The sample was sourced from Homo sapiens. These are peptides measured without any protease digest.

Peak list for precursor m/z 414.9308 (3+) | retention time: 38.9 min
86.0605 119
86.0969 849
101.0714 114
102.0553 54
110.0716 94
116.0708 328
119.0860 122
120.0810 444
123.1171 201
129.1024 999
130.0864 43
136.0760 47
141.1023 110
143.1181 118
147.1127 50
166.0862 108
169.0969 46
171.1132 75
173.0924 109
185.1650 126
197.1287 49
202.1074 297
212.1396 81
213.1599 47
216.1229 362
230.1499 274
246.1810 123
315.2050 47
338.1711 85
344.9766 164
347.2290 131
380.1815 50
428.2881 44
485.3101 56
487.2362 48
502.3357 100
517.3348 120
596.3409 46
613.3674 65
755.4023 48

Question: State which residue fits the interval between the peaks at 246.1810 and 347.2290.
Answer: Gap: 101.0480 | Match: threonine (T) | Residue mass: 101.0477

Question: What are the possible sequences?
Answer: KSVLGQLGITKV
Estimated probability: 0.99

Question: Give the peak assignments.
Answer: 86.0969: imm(L/I), 347.2290: y3, 246.1810: y2, 517.3348: y5, 101.0714: imm(Q), 613.3674: b6, 485.3101: b5, 315.2050: b3, 596.3409: b6-NH3, 428.2881: b4